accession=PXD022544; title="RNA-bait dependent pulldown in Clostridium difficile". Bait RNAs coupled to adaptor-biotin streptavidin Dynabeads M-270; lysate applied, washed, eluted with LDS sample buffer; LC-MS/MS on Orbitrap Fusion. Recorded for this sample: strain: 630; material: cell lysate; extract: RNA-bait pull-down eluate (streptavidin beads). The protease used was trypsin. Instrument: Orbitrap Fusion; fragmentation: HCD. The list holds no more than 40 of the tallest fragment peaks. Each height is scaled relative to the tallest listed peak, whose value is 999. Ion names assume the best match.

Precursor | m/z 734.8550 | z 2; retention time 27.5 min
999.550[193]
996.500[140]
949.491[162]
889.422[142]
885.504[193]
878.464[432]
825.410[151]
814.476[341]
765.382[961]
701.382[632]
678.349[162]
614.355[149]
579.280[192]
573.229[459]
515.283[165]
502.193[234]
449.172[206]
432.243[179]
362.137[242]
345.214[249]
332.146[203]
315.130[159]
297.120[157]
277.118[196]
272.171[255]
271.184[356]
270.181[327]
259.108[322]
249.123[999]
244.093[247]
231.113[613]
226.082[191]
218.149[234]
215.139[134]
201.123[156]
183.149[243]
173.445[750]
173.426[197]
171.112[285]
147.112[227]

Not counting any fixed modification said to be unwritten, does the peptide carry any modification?
Yes, modified as follows: oxidation on M9.

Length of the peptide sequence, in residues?
13 residues long.

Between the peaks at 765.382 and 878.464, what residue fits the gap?
Subtraction gives 113.082, which matches the residue mass of leucine or isoleucine (L/I) (113.084).

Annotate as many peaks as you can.
147.112	y1 +K
218.149	y2 +A
432.243	y4 +DV
579.280	y5 +M[Oxidation]
678.349	y6 +V
765.382	y7 +S
878.464	y8 +I
277.118	b2 +EF
201.123	y2-NH3
515.283	y5-CH4SO
701.382	y7-CH4SO
885.504	y9-CH4SO
999.550	y10-CH4SO
259.108	b2-H2O
502.193	b4-H2O
573.229	b5-H2O
249.123	a2
171.112	VA internal
226.082	EN-H2O internal
244.093	EN internal
297.120	ENA-H2O internal
315.130	ENA internal
362.137	VM[Oxidation]D internal
449.172	SVM[Oxidation]D internal

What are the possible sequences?
EFENAISVM[Oxidation]DVAK, 0.99

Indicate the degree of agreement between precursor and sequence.
The calculated m/z comes out at 734.8530, for an error of +2.7 ppm.

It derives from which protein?
Threonine--tRNA ligase (thrS, Q189B8), residues 13 to 25.

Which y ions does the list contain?
y1, y2, y4, y5, y6, y7 and y8.